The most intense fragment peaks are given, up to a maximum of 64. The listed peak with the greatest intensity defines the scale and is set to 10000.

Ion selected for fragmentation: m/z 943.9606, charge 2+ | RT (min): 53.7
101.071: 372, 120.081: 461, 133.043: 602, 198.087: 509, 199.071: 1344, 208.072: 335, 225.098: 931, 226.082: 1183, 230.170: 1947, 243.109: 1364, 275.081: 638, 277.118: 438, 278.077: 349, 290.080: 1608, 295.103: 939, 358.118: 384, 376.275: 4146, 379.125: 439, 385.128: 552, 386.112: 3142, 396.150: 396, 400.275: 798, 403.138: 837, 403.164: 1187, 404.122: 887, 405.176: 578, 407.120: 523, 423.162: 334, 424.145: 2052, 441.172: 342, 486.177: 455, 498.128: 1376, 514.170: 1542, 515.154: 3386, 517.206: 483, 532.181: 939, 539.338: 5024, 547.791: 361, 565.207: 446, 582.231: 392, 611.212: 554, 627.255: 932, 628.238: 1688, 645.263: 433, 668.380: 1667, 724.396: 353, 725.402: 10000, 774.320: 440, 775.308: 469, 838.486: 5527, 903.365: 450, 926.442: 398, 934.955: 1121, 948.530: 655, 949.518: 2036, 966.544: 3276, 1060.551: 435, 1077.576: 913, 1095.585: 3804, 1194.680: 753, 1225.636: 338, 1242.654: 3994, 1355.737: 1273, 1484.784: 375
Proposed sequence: QNC(cam)ELFEQLGEYK(tmt) (confident)
Modifications: carbamidomethylation on C3 and a TMT 6/10/11-plex tag on K13 | Chemical formula: C80[13C]4H128N19[15N]O27S | Precursor error: -0.9 ppm | Intensity explained: 83% | Bond coverage: 11 of 12 | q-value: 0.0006 | From protein: Albumin (ALB, P02768)
Fragment ions: 101.071 a1; 120.081 immonium F; 133.043 immonium C(cam); 225.098 b2-H2O; 226.082 b2-NH3; 230.170 whole tag; 243.109 b2; 275.081 NC(cam) internal; 277.118 FE internal; 290.080 C(cam)E internal; 376.275 y1; 385.128 b3-H2O; 386.112 b3-NH3; 403.138 b3; 403.164 C(cam)EL internal; 404.122 NC(cam)E internal; 405.176 FEQ internal; 514.170 b4-H2O; 515.154 b4-NH3; 517.206 NC(cam)EL internal; 532.181 b4; 539.338 y2; 627.255 b5-H2O; 628.238 b5-NH3; 645.263 b5; 668.380 y3; 725.402 y4; 774.320 b6-H2O; 775.308 b6-NH3; 838.486 y5; 903.365 b7-H2O; 934.955 precursor-H2O^2+; 948.530 y6-H2O; 949.518 y6-NH3; 966.544 y6; 1077.576 y7-H2O; 1095.585 y7; 1225.636 y8-NH3; 1242.654 y8; 1355.737 y9; 1484.784 y10

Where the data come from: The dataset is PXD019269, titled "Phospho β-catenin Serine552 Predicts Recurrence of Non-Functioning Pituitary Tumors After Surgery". Species of origin: Homo sapiens. Sample conditions: material: pituitary tumour tissue; clinical group: non-functioning pituitary tumour; extract: TiO2 phosphopeptide enrichment; tmt channels: non-invasive/non-recurrent (126), invasive (127, 129), recurrent (130); fraction: bRPLC fraction 12. Digest: trypsin. The instrument in this experiment was LTQ Orbitrap; ions were fragmented by HCD.